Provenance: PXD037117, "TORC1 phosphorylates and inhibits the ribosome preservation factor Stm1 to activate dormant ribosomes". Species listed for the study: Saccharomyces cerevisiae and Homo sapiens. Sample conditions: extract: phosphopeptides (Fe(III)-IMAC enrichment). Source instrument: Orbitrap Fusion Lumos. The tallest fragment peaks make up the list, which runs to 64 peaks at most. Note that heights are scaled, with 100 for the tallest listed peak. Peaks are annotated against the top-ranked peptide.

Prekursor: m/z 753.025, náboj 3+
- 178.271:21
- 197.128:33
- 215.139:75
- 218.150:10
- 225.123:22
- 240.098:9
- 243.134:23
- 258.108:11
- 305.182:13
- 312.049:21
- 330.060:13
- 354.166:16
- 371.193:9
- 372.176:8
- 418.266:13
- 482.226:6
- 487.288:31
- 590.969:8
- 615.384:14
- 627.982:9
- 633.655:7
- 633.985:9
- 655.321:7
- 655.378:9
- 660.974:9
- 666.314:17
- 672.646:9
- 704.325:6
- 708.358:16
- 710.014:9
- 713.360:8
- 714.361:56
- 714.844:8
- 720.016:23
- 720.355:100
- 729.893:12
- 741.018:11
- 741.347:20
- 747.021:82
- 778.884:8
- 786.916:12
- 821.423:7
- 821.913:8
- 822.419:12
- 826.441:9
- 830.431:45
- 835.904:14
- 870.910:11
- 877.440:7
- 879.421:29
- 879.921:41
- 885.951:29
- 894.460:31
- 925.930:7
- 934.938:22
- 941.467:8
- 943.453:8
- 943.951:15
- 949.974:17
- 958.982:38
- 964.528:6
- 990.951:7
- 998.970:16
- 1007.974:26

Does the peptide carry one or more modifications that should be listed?
Yes, record phosphorylation on S15.

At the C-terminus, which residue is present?
Lysine, i.e. K.

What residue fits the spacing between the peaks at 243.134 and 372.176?
The spacing comes out at 129.042. That corresponds to glutamate (E), residue mass 129.043.

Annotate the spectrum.
218.150 (y2); 305.182 (y3); 418.266 (y4); 713.360 (y6); 826.441 (y7); 778.884 (y13^2); 835.904 (y14^2); 879.421 (y15^2); 943.453 (y16^2); 1007.974 (y17^2); 710.014 (y18^3); 243.134 (b2); 372.176 (b3); 487.288 (y5-H3PO4); 615.384 (y6-H3PO4); 655.321 (y11-NH3^2); 729.893 (y13-H3PO4^2); 786.916 (y14-H3PO4^2); 830.431 (y15-H3PO4^2); 870.910 (y15-NH3^2); 894.460 (y16-H3PO4^2); 934.938 (y16-NH3^2); 958.982 (y17-H3PO4^2); 998.970 (y17-H2O^2); 225.123 (b2-H2O); 354.166 (b3-H2O); 482.226 (b4-H2O); 215.139 (a2); 747.021 (precursor-H2O^3); 240.098 (int(EQ-H2O)); 258.108 (int(EQ)); 371.193 (int(LEQ)); 879.921 (y15^2 iso1); 943.951 (y16^2 iso1)

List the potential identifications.
1. ELEQSNTEKENEIKS[+79.9663]LSAK, very likely